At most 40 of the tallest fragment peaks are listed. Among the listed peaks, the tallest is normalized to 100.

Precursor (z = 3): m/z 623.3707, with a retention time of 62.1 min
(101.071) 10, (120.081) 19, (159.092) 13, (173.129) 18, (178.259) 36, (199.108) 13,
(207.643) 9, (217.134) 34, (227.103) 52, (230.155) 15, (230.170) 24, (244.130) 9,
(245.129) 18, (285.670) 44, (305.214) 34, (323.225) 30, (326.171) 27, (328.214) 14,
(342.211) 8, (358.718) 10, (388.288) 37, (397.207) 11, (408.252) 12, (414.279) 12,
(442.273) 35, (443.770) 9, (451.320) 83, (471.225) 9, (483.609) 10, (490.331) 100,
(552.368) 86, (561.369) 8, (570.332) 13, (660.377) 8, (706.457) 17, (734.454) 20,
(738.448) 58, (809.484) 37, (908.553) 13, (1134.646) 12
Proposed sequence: GK[TMTpro]PFPEVAWTK[TMTpro]
Est. probability: 0.99
Modified residues: a TMTpro tag on K2 and a TMTpro tag on K11; Molecular formula: C77[13C]14H140N16[15N]4O21; Mass error: +2.7 ppm; Explained intensity: 64%; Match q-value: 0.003; Protein match: Titin (Ttn, A2ASS6); Order not fixed by the main ion series: G1-K2, P3-F4, P5-E6
Peak identities: {"451.320": "y1", "552.368": "y2", "738.448": "y3", "809.484": "y4", "908.553": "y5", "1134.646": "y7", "490.331": "b2", "734.454": "b4", "706.457": "a4", "199.108": "internal-PE-28", "217.134": "internal-PF-28", "227.103": "internal-PE", "245.129": "internal-PF", "326.171": "internal-PEV", "397.207": "internal-PEVA", "471.225": "internal-PFPE", "120.081": "imm. F", "159.092": "imm. W", "305.214": "cleaved tag"}

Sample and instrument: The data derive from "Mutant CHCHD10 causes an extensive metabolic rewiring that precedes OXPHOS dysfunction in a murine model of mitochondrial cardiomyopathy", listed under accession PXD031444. This sample is of Mus musculus origin. Experimental condition: material: heart. Protein digestion was performed with trypsin. Spectra were recorded on Orbitrap Fusion Lumos using HCD fragmentation.